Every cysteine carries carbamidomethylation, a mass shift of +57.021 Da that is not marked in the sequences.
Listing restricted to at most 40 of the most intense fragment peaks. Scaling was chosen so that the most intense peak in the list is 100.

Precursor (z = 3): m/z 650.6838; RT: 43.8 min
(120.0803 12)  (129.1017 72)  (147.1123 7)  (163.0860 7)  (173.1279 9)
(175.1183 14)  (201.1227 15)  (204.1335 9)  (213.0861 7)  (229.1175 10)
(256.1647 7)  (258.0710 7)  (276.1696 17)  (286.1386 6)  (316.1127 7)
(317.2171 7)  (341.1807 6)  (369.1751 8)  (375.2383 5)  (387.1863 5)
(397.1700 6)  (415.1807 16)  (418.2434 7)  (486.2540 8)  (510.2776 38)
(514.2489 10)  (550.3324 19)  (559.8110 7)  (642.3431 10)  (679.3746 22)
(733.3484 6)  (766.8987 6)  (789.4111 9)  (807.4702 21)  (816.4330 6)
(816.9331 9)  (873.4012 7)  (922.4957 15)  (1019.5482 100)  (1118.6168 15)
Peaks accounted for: 120.0803: imm(F), 163.0860: a1, 175.1183: y1, 201.1227: internal-VE-28, 213.0861: internal-PD, 229.1175: internal-VE, 256.1647: internal-GVV, 286.1386: internal-EGV, 316.1127: internal-EEG, 341.1807: internal-PDK, 415.1807: internal-VEEG, 418.2434: b3, 486.2540: internal-KVEE, 510.2776: y8^2+, 550.3324: y4, 559.8110: y9^2+, 679.3746: y5, 733.3484: b6, 766.8987: y13^2+, 807.4702: y6, 816.4330: y14^2+, 816.9331: y14^2+ isotope, 922.4957: y7, 1019.5482: y8, 1118.6168: y9
Rank 1: [Carbamyl]-FKVEEGVVPDKEYVLR, almost certain
Elemental formula: C89H140N22O27; Organism: Homo sapiens; Neutral mass: 1949.030 Da

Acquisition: Species sampled: Homo sapiens. Recorded for this sample: clinical group: histologically normal; time: fetal; material: heart; extract: basic reversed-phase peptide fractionation; method: basic reversed-phase fractionation, LTQ Orbitrap Elite; fraction: 17. The proteins were cleaved with trypsin. Tandem mass spectra were obtained by HCD.